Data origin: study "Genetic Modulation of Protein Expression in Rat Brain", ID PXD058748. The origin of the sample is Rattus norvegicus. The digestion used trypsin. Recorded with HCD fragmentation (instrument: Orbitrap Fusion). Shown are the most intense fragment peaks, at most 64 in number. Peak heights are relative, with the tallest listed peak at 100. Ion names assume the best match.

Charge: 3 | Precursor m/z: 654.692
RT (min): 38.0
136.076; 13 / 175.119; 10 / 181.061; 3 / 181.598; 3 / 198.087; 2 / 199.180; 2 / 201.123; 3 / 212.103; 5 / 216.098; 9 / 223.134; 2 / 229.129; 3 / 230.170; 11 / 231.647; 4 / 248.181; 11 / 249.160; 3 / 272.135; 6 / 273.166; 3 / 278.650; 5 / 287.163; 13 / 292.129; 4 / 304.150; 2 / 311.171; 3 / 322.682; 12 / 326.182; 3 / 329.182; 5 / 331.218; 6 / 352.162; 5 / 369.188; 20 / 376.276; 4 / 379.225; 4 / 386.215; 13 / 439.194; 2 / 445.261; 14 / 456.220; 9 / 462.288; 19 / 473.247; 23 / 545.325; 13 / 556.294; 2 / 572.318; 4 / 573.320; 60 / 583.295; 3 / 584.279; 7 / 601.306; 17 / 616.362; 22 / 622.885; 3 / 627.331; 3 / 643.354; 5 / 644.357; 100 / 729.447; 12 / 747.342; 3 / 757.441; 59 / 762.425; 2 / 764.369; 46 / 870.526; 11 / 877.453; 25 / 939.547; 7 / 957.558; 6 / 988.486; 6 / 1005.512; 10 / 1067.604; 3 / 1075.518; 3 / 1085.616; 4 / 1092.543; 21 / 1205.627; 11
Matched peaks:
imm(Y)	136.076
y1	175.119
int. SQ-H2O	198.087
int. LS	201.123
int. PN	212.103
int. SQ	216.098
intact tag	230.170
y2-NH3	272.135
int. YQ	292.129
int. LSQ-H2O	311.171
int. LSQ	329.182
b1	331.218
y3-NH3	369.188
y3	386.215
b2	445.261
y4-NH3	456.220
y4	473.247
a3	545.325
b3-NH3	556.294
b3	573.320
y5-H2O	583.295
y5-NH3	584.279
y5	601.306
a4	616.362
b4-NH3	627.331
b4	644.357
a5	729.447
y6-NH3	747.342
b5	757.441
y6	764.369
b6	870.526
y7	877.453
b7-H2O	939.547
b7	957.558
y8-NH3	988.486
y8	1005.512
b8-H2O	1067.604
y9-NH3	1075.518
b8	1085.616
y9	1092.543
y10	1205.627
Best match: (+229.16)-TNQAILSQLYQSPNR - 0.99
Modified residues: a TMT 6/10/11-plex tag on the N-terminus; Formula: C82[13C]4H141N24[15N]O27; Calculated mass: 1961.0533 Da; Share of listed intensity explained: 84%; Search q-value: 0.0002; Order not fixed by the main ion series: P13-N14